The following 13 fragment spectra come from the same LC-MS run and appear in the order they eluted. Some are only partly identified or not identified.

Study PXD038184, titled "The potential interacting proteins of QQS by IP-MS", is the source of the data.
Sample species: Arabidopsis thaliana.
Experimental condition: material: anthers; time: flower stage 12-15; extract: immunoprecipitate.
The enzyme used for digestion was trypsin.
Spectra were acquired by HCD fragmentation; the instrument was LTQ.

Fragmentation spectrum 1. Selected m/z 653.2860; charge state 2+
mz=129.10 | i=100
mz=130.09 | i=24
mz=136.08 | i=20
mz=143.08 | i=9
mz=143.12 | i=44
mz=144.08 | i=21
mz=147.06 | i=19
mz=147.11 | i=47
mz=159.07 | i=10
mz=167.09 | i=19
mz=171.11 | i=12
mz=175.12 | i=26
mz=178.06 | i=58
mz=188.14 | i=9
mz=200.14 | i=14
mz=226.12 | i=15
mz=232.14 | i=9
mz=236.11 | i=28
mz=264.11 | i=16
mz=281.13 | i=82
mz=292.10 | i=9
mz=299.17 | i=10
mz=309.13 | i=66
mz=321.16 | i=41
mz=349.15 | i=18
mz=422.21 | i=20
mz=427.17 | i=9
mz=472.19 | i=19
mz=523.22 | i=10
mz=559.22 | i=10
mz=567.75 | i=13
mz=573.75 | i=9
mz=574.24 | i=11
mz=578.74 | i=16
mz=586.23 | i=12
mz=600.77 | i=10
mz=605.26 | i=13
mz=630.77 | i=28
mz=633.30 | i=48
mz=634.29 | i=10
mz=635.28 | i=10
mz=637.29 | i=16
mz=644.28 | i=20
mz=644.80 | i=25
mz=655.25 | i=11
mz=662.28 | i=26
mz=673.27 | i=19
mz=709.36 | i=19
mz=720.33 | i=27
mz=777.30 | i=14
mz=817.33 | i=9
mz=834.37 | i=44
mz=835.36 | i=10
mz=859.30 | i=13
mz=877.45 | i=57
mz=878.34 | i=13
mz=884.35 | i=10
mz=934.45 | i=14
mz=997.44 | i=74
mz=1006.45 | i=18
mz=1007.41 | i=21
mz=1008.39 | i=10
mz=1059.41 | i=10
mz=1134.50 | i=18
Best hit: GLQETDGGD(cam)SNR
Certainty: very weak
Interpreted peaks: 175.12 = y1 | 605.26 = y5 | 662.28 = y6 | 777.30 = y7 | 878.34 = y8 | 1007.41 = y9 | 171.11 = b2 | 299.17 = b3 | 644.28 = b6 | 559.22 = y10-H2O++ | 143.12 = a2

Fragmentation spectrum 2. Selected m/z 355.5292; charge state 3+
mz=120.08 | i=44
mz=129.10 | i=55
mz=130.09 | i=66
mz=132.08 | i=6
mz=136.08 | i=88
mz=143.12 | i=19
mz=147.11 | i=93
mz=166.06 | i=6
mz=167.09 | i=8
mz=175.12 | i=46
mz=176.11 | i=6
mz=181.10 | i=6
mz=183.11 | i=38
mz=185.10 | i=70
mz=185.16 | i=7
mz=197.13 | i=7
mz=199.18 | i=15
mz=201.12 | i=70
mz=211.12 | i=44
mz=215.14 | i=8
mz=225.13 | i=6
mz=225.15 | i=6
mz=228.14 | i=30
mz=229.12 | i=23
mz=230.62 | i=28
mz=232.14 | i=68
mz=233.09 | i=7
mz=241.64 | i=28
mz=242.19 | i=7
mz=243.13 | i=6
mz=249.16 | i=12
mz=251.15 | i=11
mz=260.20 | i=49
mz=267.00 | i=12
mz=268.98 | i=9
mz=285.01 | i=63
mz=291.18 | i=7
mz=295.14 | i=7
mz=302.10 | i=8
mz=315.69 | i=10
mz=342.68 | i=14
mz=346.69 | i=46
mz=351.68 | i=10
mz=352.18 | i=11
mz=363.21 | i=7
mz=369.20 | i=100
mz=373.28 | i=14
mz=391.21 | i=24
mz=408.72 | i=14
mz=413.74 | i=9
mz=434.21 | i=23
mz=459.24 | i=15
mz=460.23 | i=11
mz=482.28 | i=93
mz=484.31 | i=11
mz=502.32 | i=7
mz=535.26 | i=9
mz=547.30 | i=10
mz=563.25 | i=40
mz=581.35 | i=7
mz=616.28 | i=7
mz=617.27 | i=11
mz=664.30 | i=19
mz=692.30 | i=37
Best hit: ARYD(cam)EIIK
Certainty: moderate
Interpreted peaks: 147.11 = y1 | 260.20 = y2 | 373.28 = y3 | 502.32 = y4 | 228.14 = b2 | 391.21 = b3 | 563.25 = b4 | 692.30 = b5 | 129.10 = y1-H2O | 130.09 = y1-NH3 | 242.19 = y2-H2O | 484.31 = y4-H2O | 211.12 = b2-NH3 | 363.21 = a3 | 535.26 = a4 | 664.30 = a5 | 136.08 = Imm-Y

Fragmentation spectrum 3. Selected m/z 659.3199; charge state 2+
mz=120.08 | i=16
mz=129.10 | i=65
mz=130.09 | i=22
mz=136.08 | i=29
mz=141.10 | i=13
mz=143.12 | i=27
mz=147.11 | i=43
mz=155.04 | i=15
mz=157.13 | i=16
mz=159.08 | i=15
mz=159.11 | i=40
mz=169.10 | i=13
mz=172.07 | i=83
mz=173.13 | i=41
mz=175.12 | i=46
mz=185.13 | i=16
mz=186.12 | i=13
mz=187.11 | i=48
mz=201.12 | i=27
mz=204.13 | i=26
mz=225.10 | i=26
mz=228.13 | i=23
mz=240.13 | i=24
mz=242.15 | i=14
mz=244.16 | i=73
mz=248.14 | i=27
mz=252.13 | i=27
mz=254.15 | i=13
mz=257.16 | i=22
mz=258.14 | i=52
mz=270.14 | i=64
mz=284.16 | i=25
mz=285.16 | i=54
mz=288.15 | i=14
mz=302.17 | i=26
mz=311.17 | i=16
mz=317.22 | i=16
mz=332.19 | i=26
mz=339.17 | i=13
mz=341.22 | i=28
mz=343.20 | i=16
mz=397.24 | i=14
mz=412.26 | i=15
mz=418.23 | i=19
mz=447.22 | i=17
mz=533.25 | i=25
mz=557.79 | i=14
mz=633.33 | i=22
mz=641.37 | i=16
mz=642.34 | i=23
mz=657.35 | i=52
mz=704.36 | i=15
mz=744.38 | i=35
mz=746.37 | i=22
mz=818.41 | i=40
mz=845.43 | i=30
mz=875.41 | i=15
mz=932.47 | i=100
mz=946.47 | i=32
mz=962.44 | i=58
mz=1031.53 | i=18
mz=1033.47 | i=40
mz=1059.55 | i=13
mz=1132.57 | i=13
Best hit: GNLASENVDD(cam)VK
Certainty: moderate
Could also be: GNLASENVD(cam)DVK, very weak
The fragments leave the site open.
Interpreted peaks, assuming the first: 147.11 = y1 | 418.23 = y3 | 533.25 = y4 | 746.37 = y6 | 875.41 = y7 | 962.44 = y8 | 1033.47 = y9 | 172.07 = b2 | 285.16 = b3 | 129.10 = y1-H2O | 130.09 = y1-NH3 | 155.04 = b2-NH3 | 339.17 = b4-NH3 | 257.16 = a3

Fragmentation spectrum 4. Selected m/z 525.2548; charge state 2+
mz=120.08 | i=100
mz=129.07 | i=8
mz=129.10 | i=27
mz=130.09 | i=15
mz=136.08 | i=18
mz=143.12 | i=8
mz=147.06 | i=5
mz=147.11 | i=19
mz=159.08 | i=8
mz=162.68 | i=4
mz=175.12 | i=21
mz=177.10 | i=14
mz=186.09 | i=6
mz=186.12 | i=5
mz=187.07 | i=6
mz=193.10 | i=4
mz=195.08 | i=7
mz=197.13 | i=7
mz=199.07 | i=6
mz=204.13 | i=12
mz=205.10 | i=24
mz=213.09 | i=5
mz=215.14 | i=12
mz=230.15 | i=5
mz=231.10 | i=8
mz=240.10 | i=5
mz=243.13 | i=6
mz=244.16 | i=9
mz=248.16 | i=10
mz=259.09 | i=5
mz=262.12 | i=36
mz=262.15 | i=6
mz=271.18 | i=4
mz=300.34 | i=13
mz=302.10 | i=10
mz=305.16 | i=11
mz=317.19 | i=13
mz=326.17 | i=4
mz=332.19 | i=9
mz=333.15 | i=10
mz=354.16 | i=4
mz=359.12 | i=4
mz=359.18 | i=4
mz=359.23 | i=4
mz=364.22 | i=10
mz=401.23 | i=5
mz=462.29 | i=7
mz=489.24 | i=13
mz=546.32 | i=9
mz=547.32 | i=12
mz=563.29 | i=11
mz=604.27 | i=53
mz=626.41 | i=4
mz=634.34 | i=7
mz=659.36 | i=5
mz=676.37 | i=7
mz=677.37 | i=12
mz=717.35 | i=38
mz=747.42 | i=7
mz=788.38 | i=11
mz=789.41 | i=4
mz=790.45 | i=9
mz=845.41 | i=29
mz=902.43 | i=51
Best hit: FGGAIDD(cam)AAR
Certainty: moderate
Interpreted peaks: 175.12 = y1 | 317.19 = y3 | 489.24 = y4 | 604.27 = y5 | 717.35 = y6 | 359.18 = y6++ | 788.38 = y7 | 845.41 = y8 | 902.43 = y9 | 205.10 = b2 | 262.12 = b3 | 333.15 = b4 | 177.10 = a2 | 305.16 = a4 | 129.07 = int(GA) | 186.09 = int(GGA) | 359.12 = int(DD(cam)A) | 120.08 = Imm-F

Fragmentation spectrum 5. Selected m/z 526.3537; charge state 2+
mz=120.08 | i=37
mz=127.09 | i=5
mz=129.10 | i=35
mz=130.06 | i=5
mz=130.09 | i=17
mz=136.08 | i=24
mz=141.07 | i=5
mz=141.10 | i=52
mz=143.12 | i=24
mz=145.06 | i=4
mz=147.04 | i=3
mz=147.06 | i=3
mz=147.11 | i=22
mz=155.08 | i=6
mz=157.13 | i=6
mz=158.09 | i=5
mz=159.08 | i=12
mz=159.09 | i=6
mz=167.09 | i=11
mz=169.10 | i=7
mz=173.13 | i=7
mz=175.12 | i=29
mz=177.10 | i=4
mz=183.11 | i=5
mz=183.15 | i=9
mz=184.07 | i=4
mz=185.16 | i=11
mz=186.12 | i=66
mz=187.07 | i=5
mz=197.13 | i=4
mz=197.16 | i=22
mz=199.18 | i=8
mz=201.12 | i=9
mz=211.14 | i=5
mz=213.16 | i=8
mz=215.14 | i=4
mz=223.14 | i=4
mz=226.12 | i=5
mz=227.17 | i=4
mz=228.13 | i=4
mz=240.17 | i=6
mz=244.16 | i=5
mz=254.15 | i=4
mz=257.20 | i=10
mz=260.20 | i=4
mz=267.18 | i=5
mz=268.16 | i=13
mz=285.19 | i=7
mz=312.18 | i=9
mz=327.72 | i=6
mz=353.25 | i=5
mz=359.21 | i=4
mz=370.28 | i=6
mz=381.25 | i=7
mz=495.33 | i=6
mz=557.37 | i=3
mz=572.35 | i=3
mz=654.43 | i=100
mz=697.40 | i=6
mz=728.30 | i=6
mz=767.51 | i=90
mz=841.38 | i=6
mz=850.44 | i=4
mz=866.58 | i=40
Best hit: (cam)-KVLPAVIVR
Certainty: moderate
Could also be: K(cam)VLPAVIVR, very weak
The fragments leave the site open.
Interpreted peaks, assuming the first: 175.12 = y1 | 557.37 = y5 | 654.43 = y6 | 327.72 = y6++ | 767.51 = y7 | 866.58 = y8 | 186.12 = b1 | 285.19 = b2 | 495.33 = b4 | 158.09 = y1-NH3 | 267.18 = b2-H2O | 268.16 = b2-NH3 | 381.25 = b3-NH3 | 257.20 = a2 | 370.28 = a3 | 141.10 = int(PA-CO) | 169.10 = int(PA) | 183.15 = int(LP-CO) | 185.16 = int(VL-CO) | 211.14 = int(LP) | 213.16 = int(VL)

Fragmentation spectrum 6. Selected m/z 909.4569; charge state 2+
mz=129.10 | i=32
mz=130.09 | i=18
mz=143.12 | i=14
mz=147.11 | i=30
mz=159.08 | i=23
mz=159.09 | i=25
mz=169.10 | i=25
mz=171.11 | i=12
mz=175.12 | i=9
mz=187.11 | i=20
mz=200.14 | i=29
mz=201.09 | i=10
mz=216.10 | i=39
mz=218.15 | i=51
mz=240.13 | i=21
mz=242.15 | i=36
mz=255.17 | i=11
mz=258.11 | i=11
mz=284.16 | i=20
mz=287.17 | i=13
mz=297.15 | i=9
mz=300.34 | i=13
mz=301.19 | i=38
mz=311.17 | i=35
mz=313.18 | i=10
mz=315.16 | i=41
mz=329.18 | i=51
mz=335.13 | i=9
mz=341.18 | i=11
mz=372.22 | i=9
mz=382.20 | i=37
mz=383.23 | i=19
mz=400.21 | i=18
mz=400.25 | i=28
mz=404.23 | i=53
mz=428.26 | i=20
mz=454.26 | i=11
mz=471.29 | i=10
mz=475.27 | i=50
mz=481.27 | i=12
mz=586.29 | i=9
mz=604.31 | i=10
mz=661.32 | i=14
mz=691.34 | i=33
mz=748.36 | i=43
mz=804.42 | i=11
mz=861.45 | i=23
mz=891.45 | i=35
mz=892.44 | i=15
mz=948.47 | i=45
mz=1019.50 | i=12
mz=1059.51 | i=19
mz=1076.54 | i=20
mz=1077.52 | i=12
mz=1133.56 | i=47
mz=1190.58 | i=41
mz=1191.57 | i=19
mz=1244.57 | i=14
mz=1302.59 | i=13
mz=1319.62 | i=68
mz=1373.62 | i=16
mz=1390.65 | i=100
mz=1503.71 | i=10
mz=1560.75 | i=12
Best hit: VSAGLAENQSLSE(cam)AWAK
Certainty: moderate
Interpreted peaks: 147.11 = y1 | 218.15 = y2 | 404.23 = y3 | 475.27 = y4 | 661.32 = y5 | 748.36 = y6 | 861.45 = y7 | 948.47 = y8 | 1076.54 = y9 | 1190.58 = y10 | 1319.62 = y11 | 1390.65 = y12 | 1560.75 = y14 | 187.11 = b2 | 315.16 = b4 | 428.26 = b5 | 129.10 = y1-H2O | 130.09 = y1-NH3 | 200.14 = y2-H2O | 1059.51 = y9-NH3 | 1302.59 = y11-NH3 | 1373.62 = y12-NH3 | 169.10 = b2-H2O | 240.13 = b3-H2O | 297.15 = b4-H2O | 481.27 = b6-H2O | 287.17 = a4 | 400.25 = a5 | 143.12 = int(GL-CO) | 159.08 = int(SA) | 171.11 = int(GL) | 201.09 = int(AE) | 216.10 = int(QS) | 242.15 = int(AGL) | 258.11 = int(E(cam)A) | 311.17 = int(QSL-H2O) | 313.18 = int(AGLA) | 329.18 = int(QSL) | 159.09 = Imm-W

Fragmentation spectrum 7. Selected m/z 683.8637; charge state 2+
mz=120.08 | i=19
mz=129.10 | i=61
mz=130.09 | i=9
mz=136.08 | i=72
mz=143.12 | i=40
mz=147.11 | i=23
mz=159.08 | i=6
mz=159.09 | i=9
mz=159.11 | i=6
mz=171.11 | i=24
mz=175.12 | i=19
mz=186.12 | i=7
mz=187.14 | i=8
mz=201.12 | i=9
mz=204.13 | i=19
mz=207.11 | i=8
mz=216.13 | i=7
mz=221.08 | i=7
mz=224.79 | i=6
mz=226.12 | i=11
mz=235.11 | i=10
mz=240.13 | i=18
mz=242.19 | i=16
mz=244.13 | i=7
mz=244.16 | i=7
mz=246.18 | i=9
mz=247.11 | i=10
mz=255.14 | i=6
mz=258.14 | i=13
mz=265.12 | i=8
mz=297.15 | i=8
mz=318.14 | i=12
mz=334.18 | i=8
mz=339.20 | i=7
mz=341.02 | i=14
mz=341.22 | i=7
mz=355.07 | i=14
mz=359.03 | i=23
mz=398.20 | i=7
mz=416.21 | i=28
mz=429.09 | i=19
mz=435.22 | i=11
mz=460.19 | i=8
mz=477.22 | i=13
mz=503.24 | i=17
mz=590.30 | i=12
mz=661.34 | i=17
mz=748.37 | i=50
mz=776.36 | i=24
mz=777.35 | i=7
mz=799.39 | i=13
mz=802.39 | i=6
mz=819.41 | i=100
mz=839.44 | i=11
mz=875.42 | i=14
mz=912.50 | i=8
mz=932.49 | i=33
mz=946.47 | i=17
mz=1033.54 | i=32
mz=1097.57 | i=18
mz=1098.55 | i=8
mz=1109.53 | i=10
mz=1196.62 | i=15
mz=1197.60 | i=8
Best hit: VAYTIASALC(pam)QR
Certainty: moderate
Interpreted peaks: 175.12 = y1 | 477.22 = y3 | 590.30 = y4 | 661.34 = y5 | 748.37 = y6 | 819.41 = y7 | 932.49 = y8 | 1033.54 = y9 | 171.11 = b2 | 334.18 = b3 | 435.22 = b4 | 460.19 = y3-NH3 | 802.39 = y7-NH3 | 143.12 = a2 | 159.08 = int(AS) | 207.11 = int(AY-CO) | 235.11 = int(AY) | 247.11 = int(YT-H2O) | 265.12 = int(YT) | 136.08 = Imm-Y

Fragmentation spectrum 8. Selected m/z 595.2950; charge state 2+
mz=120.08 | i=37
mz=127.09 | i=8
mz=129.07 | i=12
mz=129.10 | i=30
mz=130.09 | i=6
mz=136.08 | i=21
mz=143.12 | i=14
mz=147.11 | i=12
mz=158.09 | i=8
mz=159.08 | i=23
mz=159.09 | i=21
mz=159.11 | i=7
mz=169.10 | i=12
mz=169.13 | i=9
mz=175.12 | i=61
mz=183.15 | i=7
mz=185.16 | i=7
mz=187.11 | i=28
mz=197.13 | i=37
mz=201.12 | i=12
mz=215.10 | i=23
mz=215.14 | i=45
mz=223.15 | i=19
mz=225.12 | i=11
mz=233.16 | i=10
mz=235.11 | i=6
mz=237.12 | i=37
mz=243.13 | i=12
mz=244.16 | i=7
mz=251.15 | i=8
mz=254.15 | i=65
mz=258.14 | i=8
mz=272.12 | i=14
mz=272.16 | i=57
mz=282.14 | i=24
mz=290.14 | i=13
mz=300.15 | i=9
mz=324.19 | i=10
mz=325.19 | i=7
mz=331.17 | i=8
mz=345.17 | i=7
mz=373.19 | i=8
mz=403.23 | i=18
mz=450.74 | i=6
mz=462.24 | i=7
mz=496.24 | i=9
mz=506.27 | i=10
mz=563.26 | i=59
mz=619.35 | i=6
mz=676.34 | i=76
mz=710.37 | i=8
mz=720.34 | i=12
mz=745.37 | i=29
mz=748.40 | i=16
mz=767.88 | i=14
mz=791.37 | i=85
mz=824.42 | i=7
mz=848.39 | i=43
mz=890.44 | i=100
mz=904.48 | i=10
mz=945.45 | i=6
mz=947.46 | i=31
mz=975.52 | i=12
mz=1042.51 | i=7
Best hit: EIVD(cam)LC(cam)LDR
Certainty: weak
Could also be: E(cam)IVDLC(cam)LDR, very weak; (cam)-EIVDLC(cam)LDR, very weak
The fragments leave the site open.
Interpreted peaks, assuming the first: 175.12 = y1 | 290.14 = y2 | 403.23 = y3 | 563.26 = y4 | 676.34 = y5 | 848.39 = y6 | 947.46 = y7 | 243.13 = b2 | 158.09 = y1-NH3 | 225.12 = b2-H2O | 324.19 = b3-H2O | 496.24 = b4-H2O | 215.14 = a2

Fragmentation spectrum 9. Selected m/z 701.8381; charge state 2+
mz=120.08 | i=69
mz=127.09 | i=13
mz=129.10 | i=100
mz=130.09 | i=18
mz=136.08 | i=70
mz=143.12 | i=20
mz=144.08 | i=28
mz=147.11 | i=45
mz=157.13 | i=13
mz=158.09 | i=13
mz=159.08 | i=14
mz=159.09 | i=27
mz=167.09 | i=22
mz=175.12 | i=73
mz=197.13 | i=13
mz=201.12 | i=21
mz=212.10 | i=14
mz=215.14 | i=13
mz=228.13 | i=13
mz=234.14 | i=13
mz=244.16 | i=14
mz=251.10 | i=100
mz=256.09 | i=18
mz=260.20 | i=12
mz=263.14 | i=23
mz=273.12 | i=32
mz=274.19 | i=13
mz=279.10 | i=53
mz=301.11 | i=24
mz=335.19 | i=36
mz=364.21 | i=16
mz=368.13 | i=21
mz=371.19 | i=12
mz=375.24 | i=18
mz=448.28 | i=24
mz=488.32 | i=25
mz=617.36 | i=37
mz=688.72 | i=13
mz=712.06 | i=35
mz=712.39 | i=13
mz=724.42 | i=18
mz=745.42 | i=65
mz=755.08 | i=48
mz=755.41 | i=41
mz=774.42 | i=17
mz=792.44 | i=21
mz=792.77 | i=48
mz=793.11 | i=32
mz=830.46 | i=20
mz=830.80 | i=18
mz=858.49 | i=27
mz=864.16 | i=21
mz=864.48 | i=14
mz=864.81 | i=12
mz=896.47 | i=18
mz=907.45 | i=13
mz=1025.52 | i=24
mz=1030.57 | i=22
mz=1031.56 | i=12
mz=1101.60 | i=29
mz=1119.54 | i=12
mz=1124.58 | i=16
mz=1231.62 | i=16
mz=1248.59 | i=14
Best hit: DYVED(cam)YLITSK
Certainty: moderate
Interpreted peaks: 147.11 = y1 | 234.14 = y2 | 335.19 = y3 | 448.28 = y4 | 724.42 = y6 | 896.47 = y7 | 1025.52 = y8 | 1124.58 = y9 | 279.10 = b2 | 129.10 = y1-H2O | 130.09 = y1-NH3 | 251.10 = a2 | 136.08 = Imm-Y

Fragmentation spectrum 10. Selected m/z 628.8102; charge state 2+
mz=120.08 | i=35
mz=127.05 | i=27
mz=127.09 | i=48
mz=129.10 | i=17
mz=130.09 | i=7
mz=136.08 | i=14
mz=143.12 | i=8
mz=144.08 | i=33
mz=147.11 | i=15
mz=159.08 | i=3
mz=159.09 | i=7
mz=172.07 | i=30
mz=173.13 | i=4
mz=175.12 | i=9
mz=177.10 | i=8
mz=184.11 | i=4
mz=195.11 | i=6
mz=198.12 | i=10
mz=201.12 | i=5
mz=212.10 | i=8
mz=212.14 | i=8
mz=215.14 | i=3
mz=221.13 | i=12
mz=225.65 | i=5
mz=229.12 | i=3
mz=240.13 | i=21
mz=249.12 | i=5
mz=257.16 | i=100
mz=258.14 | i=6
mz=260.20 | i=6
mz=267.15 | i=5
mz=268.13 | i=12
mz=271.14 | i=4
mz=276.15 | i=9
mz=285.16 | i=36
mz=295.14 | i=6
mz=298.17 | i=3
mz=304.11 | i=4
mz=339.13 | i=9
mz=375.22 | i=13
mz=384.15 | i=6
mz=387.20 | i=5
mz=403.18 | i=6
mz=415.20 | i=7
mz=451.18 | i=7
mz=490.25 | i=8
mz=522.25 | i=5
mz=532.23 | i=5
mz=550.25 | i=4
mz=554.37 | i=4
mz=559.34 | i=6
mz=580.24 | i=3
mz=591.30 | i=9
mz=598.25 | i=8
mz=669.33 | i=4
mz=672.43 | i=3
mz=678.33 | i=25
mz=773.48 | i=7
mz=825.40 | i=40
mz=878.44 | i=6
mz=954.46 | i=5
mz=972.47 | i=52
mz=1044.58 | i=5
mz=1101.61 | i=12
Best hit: (cam)-NLFFSTDVEK
Certainty: moderate
Interpreted peaks: 147.11 = y1 | 276.15 = y2 | 375.22 = y3 | 490.25 = y4 | 591.30 = y5 | 678.33 = y6 | 825.40 = y7 | 972.47 = y8 | 172.07 = b1 | 285.16 = b2 | 129.10 = y1-H2O | 130.09 = y1-NH3 | 258.14 = y2-H2O | 954.46 = y8-H2O | 268.13 = b2-NH3 | 415.20 = b3-NH3 | 144.08 = a1 | 257.16 = a2 | 201.12 = int(VE-CO) | 229.12 = int(VE) | 267.15 = int(FF-CO) | 295.14 = int(FF) | 304.11 = int(STD) | 403.18 = int(STDV) | 451.18 = int(FSTD) | 120.08 = Imm-F

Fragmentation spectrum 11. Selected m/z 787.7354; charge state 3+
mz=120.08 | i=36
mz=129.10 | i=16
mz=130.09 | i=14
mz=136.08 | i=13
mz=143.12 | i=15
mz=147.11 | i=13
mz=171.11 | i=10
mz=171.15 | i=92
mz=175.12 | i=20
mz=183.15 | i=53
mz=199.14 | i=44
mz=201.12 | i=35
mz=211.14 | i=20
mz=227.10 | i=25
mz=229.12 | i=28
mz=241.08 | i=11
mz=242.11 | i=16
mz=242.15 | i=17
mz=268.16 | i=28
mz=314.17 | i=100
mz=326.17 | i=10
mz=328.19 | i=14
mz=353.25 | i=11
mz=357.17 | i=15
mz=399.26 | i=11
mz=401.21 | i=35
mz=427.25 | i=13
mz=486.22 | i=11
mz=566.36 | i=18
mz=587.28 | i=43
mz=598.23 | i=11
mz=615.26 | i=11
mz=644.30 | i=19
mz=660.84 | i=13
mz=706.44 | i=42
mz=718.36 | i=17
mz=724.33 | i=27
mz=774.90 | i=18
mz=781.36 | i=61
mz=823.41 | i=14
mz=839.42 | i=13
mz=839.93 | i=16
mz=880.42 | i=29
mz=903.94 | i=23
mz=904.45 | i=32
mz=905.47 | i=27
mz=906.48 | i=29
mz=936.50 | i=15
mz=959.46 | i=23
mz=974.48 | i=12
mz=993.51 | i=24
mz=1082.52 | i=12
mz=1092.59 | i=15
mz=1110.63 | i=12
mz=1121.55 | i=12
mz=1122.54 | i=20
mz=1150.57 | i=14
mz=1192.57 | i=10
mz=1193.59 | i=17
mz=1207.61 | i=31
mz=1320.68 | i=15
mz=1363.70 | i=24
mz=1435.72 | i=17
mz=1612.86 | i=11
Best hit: VVDLQEELDIDVLVH(cam)GEPER
Certainty: weak
Could also be: VVDLQEELDIDVLVHGE(cam)PER, very weak
The fragments leave the site open.
Interpreted peaks, assuming the first: 175.12 = y1 | 401.21 = y3 | 587.28 = y5 | 781.36 = y6 | 880.42 = y7 | 993.51 = y8 | 1092.59 = y9 | 1207.61 = y10 | 1320.68 = y11 | 660.84 = y11++ | 1435.72 = y12 | 718.36 = y12++ | 774.90 = y13++ | 839.42 = y14++ | 903.94 = y15++ | 199.14 = b2 | 314.17 = b3 | 427.25 = b4 | 959.46 = y16-NH3++ | 1122.54 = y19-H2O++ | 171.15 = a2 | 399.26 = a4 | 201.12 = int(DL-CO) | 227.10 = int(EP) | 229.12 = int(DL) | 242.15 = int(LQ) | 328.19 = int(VDL) | 357.17 = int(DLQ) | 486.22 = int(DLQE) | 839.93 = y14++ isotope

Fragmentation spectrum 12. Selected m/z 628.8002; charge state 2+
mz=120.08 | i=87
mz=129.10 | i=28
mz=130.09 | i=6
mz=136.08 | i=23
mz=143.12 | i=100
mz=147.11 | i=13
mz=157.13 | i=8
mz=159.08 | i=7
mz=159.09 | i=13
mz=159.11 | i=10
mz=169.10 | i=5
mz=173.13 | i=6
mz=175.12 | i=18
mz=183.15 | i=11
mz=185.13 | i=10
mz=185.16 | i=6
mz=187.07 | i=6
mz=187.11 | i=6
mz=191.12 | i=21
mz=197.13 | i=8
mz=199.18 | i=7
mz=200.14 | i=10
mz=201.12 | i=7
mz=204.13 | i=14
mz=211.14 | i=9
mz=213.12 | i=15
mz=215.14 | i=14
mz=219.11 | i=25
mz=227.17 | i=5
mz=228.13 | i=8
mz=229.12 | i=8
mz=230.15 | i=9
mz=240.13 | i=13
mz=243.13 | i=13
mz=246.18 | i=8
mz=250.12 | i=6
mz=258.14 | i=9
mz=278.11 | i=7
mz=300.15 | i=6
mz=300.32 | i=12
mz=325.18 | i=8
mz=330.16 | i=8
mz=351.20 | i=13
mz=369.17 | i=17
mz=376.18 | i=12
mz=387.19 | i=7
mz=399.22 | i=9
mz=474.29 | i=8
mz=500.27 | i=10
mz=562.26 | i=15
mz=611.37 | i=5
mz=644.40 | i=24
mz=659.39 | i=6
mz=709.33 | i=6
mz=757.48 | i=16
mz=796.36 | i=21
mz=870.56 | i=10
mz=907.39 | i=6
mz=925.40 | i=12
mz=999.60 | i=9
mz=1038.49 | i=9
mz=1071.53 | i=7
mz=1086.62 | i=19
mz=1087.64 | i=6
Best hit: FALESFWD(cam)GK
Certainty: strong
Formula: C60H81N13O17 | Precursor error: -1.2 ppm | Share of listed intensity explained: 35% | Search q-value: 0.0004 | Order taken from the database: F1-A2
Interpreted peaks: 147.11 = y1 | 204.13 = y2 | 376.18 = y3 | 562.26 = y4 | 709.33 = y5 | 796.36 = y6 | 925.40 = y7 | 1038.49 = y8 | 219.11 = b2 | 129.10 = y1-H2O | 130.09 = y1-NH3 | 187.11 = y2-NH3 | 907.39 = y7-H2O | 191.12 = a2 | 330.16 = int(LES) | 120.08 = Imm-F | 159.09 = Imm-W

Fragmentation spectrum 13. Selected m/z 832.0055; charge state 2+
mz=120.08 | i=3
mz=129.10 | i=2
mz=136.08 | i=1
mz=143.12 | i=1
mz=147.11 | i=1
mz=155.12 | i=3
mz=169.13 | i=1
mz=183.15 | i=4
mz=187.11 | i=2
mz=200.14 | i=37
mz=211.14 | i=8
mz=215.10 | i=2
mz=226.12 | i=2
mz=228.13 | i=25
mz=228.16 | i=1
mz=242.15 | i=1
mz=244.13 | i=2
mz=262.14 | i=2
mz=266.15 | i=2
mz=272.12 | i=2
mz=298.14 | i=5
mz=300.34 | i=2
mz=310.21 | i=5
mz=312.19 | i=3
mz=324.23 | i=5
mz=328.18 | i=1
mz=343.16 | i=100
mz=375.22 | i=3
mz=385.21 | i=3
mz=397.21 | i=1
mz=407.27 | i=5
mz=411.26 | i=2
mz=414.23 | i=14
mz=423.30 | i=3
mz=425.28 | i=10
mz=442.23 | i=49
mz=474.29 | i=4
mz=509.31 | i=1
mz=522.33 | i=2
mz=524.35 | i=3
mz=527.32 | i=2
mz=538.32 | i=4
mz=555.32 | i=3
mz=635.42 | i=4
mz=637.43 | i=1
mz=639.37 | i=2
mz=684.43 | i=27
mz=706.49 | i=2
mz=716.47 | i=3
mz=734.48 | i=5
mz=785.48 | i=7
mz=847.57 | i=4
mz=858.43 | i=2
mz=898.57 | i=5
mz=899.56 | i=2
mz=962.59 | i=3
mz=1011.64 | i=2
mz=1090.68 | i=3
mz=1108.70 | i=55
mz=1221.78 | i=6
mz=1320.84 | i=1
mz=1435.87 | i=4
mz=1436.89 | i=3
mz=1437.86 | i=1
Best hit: (cam)-AVDVIPLLTPIVLDK
Certainty: moderate
Interpreted peaks: 147.11 = y1 | 262.14 = y2 | 375.22 = y3 | 474.29 = y4 | 684.43 = y6 | 785.48 = y7 | 1011.64 = y9 | 1108.70 = y10 | 1221.78 = y11 | 1320.84 = y12 | 1435.87 = y13 | 228.13 = b2 | 343.16 = b3 | 442.23 = b4 | 555.32 = b5 | 129.10 = y1-H2O | 244.13 = y2-H2O | 1090.68 = y10-H2O | 200.14 = a2 | 414.23 = a4 | 527.32 = a5 | 183.15 = int(IP-CO) | 187.11 = int(VD-CO) | 211.14 = int(IP) | 215.10 = int(VD) | 310.21 = int(VIP) | 312.19 = int(LTP) | 324.23 = int(IPL) | 328.18 = int(DVI) | 411.26 = int(TPIV) | 423.30 = int(VIPL) | 425.28 = int(PLLT) | 522.33 = int(PLLTP) | 538.32 = int(PIVLD)